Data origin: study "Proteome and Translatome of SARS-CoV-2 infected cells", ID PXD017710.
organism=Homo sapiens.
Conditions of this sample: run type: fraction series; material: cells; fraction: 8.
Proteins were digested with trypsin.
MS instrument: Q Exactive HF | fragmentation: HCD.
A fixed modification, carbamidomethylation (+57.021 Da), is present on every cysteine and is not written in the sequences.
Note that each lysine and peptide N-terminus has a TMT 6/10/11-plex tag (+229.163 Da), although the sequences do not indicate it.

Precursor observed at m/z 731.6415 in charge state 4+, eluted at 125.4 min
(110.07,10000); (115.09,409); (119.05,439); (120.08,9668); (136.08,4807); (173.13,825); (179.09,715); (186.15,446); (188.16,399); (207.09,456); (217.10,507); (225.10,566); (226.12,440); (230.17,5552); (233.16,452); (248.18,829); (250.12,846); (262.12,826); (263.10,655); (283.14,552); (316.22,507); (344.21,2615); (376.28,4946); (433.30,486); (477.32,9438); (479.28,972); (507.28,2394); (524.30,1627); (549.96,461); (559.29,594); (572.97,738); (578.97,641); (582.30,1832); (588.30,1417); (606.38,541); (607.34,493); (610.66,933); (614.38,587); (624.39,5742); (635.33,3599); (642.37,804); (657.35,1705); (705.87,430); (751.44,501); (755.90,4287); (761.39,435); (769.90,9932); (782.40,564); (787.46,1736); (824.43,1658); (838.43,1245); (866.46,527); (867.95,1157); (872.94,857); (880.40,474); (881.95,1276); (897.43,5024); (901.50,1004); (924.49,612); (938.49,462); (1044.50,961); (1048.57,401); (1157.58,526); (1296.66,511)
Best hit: NYQFDFLRPQHSLFNYFTK
ID confidence: confident
Modifications: only the fixed ones; Molecular formula: C134[13C]8H201N31[15N]2O34; Calculated monoisotopic mass: 2922.5223 Da; Mass error: +5.0 ppm; Share of listed intensity explained: 80%; Species: Homo sapiens; Observed mass: 2922.537 Da
Matched peaks: immonium H = 110.07; b10 2+ = 769.90; immonium F = 120.08; y2 = 477.32; y3 = 624.39; intact tag = 230.17; b5 = 897.43; y1 = 376.28; immonium Y = 136.08; b3 = 635.33; b1 = 344.21; b2 = 507.28; y4 = 787.46; b8 2+ = 657.35; b12 3+ = 588.30; b12 2+ = 881.95; b11 2+ = 838.43; y5 = 901.50; a2 = 479.28; b6 = 1044.50; b12-H2O 2+ = 872.94; FN internal = 262.12; FD internal = 263.10; b11 3+ = 559.29; HS internal = 225.10; b4 = 782.40; y3-H2O = 606.38; b7 = 1157.58; b8-NH3 = 1296.66; a1 = 316.22; a3 = 607.34; b5-NH3 = 880.40; b13 2+ = 938.49; HS-H2O internal = 207.09; PQ internal = 226.12; b10-NH3 2+ = 761.39; b9 2+ = 705.87; y6 = 1048.57